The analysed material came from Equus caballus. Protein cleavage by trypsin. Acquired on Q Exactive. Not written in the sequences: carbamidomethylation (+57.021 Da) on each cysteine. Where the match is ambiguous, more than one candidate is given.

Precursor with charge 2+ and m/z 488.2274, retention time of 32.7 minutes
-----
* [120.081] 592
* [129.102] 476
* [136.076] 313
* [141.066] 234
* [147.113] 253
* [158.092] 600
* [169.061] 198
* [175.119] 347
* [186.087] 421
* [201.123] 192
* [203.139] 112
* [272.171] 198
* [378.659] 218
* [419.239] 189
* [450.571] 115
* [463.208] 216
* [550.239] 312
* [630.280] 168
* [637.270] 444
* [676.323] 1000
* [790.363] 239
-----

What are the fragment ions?
120.081 -> imm(F); 158.092 -> a2; 169.061 -> b2-NH3; 175.119 -> y1; 186.087 -> b2; 272.171 -> y2; 419.239 -> y3; 676.323 -> y5; 790.363 -> y6

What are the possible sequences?
NANPCFPR (secure)